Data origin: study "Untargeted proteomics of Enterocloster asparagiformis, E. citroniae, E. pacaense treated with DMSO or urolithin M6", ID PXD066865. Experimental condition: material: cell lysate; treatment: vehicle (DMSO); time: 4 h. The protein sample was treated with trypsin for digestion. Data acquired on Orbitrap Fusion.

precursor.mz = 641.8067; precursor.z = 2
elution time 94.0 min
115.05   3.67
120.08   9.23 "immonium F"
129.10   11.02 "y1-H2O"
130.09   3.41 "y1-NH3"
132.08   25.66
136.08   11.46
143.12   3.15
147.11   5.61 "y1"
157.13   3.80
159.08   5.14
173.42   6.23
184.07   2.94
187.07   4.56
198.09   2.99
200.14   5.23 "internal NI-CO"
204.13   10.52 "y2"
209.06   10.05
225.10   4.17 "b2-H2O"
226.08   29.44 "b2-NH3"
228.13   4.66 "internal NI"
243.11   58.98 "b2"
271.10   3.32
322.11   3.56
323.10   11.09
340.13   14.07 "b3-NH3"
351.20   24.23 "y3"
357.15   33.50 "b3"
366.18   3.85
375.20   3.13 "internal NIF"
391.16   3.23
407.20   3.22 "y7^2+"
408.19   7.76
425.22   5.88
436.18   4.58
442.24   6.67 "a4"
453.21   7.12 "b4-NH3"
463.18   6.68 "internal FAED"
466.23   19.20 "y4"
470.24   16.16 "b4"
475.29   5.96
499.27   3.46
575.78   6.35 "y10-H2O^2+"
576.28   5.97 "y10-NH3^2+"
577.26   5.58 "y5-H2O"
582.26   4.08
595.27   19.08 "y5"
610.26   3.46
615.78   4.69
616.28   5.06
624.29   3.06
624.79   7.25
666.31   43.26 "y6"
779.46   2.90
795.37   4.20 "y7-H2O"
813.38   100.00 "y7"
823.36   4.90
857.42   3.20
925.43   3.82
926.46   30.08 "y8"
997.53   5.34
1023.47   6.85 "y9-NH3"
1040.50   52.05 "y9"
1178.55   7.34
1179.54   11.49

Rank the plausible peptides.
NQNIFAEDFGK (prob. 99%)